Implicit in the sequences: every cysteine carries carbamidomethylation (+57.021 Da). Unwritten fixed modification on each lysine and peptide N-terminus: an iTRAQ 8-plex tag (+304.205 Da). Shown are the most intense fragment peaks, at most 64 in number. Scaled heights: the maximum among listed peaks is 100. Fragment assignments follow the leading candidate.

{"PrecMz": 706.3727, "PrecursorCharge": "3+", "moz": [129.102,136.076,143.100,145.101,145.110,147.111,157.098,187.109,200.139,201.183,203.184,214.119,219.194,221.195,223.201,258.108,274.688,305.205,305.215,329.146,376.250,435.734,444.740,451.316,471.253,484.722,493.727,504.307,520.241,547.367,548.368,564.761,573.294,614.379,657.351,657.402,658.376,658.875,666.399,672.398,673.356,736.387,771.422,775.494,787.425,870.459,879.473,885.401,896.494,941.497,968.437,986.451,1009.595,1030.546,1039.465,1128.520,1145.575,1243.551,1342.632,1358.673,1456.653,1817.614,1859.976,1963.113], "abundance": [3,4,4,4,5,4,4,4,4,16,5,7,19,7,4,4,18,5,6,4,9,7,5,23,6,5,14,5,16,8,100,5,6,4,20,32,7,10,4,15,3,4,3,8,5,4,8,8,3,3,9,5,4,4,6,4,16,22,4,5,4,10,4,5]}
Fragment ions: 214.119 is int(VN) | 258.108 is int(AAD) | 274.688 is y2^2 | 305.215 is intact tag | 329.146 is int(DVN) | 376.250 is b1 | 451.316 is y1 | 504.307 is b2 | 548.368 is y2 | 672.398 is b4-H3PO4 | 775.494 is y4 | 787.425 is b5-H3PO4 | 885.401 is b5 | 968.437 is b6-H2O | 986.451 is b6 | 1030.546 is b8-H3PO4 | 1039.465 is b7-H2O | 1128.520 is b8 | 1145.575 is b9-H3PO4 | 1243.551 is b9 | 1342.632 is b10 | 1358.673 is b11-H3PO4 | 1456.653 is b11
Top candidate: AQS[Phospho]VDTAADVNIPK
Match confidence: 99%
Modifications: phosphorylation on S3
Elemental formula: C74[13C]14H150N23[15N]2O32P
Precursor mass error: -3.0 ppm
Bond coverage: 10 of 13

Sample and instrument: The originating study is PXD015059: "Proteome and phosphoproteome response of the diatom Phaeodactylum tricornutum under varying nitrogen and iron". Derived from Phaeodactylum tricornutum. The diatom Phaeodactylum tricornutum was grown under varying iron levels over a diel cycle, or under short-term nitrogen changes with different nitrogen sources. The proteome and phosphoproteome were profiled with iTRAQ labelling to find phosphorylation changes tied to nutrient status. Recorded for this sample: material: cells; fraction: fraction 3. The spectra were recorded on LTQ Orbitrap Velos.